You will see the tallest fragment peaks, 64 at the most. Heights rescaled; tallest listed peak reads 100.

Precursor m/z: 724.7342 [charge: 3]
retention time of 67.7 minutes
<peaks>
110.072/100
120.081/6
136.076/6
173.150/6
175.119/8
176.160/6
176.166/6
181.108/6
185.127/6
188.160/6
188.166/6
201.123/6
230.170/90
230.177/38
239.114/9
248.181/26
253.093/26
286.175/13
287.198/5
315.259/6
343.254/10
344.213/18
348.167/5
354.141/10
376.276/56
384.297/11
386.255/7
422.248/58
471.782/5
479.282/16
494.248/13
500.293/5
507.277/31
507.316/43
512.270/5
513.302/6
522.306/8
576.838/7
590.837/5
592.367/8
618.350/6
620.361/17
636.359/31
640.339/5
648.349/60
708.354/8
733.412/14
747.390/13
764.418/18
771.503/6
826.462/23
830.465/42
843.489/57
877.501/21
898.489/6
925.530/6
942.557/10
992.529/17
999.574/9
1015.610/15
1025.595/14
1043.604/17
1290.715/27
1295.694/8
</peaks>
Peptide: [TMT6plex]-LRGTADVTHDLQEMK[TMT6plex]
Confidence: 99%
Mods: a TMT 6/10/11-plex tag on the N-terminus and a TMT 6/10/11-plex tag on K15 | Molecular formula: C87[13C]8H160N24[15N]2O29S | Mass error: +1.5 ppm | Explained intensity: 65% | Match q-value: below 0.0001 | Protein's organism: Homo sapiens | Measured neutral mass: 2171.181 Da
Matched peaks:
<peaks>
110.072/100 <Imm-H>
120.081/6 <unassigned>
136.076/6 <unassigned>
173.150/6 <unassigned>
175.119/8 <unassigned>
176.160/6 <unassigned>
176.166/6 <unassigned>
181.108/6 <unassigned>
185.127/6 <unassigned>
188.160/6 <unassigned>
188.166/6 <unassigned>
201.123/6 <int VT>
230.170/90 <cleaved tag>
230.177/38 <unassigned>
239.114/9 <int TH>
248.181/26 <unassigned>
253.093/26 <int HD>
286.175/13 <unassigned>
287.198/5 <unassigned>
315.259/6 <a1>
343.254/10 <b1>
344.213/18 <unassigned>
348.167/5 <unassigned>
354.141/10 <int THD>
376.276/56 <y1>
384.297/11 <unassigned>
386.255/7 <unassigned>
422.248/58 <b6^2>
471.782/5 <b7^2>
479.282/16 <unassigned>
494.248/13 <unassigned>
500.293/5 <unassigned>
507.277/31 <unassigned>
507.316/43 <y2>
512.270/5 <unassigned>
513.302/6 <b8-18^2>
522.306/8 <b8^2>
576.838/7 <unassigned>
590.837/5 <b9^2>
592.367/8 <unassigned>
618.350/6 <y3-18>
620.361/17 <unassigned>
636.359/31 <y3>
640.339/5 <unassigned>
648.349/60 <b10^2>
708.354/8 <unassigned>
733.412/14 <unassigned>
747.390/13 <y4-17>
764.418/18 <y4>
771.503/6 <unassigned>
826.462/23 <b6-17>
830.465/42 <unassigned>
843.489/57 <b6>
877.501/21 <y5>
898.489/6 <unassigned>
925.530/6 <b7-17>
942.557/10 <b7>
992.529/17 <y6>
999.574/9 <unassigned>
1015.610/15 <a8>
1025.595/14 <b8-18>
1043.604/17 <b8>
1290.715/27 <unassigned>
1295.694/8 <b10>
</peaks>

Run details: The biological source of the sample is Homo sapiens. Recorded for this sample: run type: fraction series; material: cells; fraction: 4. Protease for the digest: trypsin. Which instrument and fragmentation? Q Exactive HF and HCD.